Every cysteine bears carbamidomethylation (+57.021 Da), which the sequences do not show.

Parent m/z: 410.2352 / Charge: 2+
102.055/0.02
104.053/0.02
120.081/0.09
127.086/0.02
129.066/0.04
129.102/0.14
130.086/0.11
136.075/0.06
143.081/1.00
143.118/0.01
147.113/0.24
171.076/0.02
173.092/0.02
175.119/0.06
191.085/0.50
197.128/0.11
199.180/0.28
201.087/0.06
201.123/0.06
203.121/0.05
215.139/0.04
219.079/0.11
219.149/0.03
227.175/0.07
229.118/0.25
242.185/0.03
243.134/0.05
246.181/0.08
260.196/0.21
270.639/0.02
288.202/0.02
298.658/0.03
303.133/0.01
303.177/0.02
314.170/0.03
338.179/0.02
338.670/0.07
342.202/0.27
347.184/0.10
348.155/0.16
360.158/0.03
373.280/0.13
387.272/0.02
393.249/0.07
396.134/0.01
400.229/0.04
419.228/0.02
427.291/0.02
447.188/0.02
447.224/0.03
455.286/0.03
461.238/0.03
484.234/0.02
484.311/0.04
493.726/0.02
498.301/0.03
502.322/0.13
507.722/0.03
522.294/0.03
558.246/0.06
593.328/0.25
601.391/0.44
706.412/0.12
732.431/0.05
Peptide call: SMVELLK - 99%
Elemental formula: C36H66N8O11S | Precursor error: -1.6 ppm | Share of listed intensity explained: 41% | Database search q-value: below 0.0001 | Neutral mass: 818.456 Da | Stretches of unproven order: none
Matched peaks:
mz,ion
147.113,y(1)
260.196,y(2)
373.280,y(3)
502.322,y(4)
601.391,y(5)
732.431,y(6)
219.079,b(2)
447.188,b(4)
129.102,y(1)-H2O
130.086,y(1)-NH3
242.185,y(2)-H2O
484.311,y(4)-H2O
191.085,a(2)
342.202,int VEL
360.158,int MVE
455.286,int VELL
102.055,imm E
104.053,imm M

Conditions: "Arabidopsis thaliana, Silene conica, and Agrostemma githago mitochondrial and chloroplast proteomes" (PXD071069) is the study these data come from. The proteins had been digested by trypsin. Note that the data were acquired on Q Exactive HF with HCD fragmentation.